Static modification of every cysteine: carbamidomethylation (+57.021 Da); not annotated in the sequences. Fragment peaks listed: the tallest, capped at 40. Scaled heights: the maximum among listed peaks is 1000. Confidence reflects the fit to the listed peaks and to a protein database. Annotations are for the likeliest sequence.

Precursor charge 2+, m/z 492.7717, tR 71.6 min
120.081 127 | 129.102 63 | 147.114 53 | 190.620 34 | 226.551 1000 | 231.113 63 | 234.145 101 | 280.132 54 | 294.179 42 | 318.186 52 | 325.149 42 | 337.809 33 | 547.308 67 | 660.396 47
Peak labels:
ion	m/z
y1-H2O	129.102
y1	147.114
y2	234.145
b3	325.149
y5	547.308
y6	660.396
First choice: (pyro)-QNVLDVVSK
Posterior probability: 0.99
Chemical formula: C43H73N11O15
Bonds covered: 4 of 8
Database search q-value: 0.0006
Order taken from the database: Q1-V3, D5-V7

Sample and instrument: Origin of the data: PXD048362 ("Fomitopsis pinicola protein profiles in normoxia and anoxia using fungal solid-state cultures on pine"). Source organism: Fomitopsis pinicola. Peptides were produced with trypsin as the protease. Spectrometer: Orbitrap Exploris 480.